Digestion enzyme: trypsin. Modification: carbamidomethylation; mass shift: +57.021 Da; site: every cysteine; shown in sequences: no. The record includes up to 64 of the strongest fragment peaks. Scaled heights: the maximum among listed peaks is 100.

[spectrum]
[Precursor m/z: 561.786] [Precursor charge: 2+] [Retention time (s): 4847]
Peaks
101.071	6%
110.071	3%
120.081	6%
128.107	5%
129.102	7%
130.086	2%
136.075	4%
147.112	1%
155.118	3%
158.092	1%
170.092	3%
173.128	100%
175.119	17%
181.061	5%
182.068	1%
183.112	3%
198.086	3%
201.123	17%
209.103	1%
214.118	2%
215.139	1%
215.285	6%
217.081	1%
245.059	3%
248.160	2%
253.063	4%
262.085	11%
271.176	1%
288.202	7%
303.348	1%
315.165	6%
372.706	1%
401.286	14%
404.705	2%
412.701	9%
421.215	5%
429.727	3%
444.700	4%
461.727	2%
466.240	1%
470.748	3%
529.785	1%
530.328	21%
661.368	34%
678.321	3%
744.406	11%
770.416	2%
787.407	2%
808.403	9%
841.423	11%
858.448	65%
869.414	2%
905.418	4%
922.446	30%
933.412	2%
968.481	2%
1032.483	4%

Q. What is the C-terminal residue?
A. That is arginine (R).

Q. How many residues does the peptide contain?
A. A total of 9 residues.

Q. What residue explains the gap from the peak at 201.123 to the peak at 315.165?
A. The two peaks differ by 114.042; this matches asparagine (N), residue mass 114.043.

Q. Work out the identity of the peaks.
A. 175.119 y1 | 288.202 y2 | 401.286 y3 | 530.328 y4 | 661.368 y5 | 808.403 y6 | 404.705 y6²⁺ | 922.446 y7 | 461.727 y7²⁺ | 201.123 b2 | 315.165 b3 | 158.092 y1-NH3 | 271.176 y2-NH3 | 744.406 y6-CH4SO | 372.706 y6-CH4SO²⁺ | 858.448 y7-CH4SO | 905.418 y7-NH3 | 429.727 y7-CH4SO²⁺ | 183.112 b2-H2O | 173.128 a2 | 529.785 precursor-CH4SO²⁺ | 214.118 internal VN | 262.085 internal NM[Oxidation]

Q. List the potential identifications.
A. TVNM[Oxidation]MELIR
Reliability: secure
Close rivals: none

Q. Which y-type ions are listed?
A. y1, y2, y3, y4, y5, y6 and y7.

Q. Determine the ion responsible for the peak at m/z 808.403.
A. Ion y6 is the peak at m/z 808.403: the last 6 residues (MMELIR), charge 1+.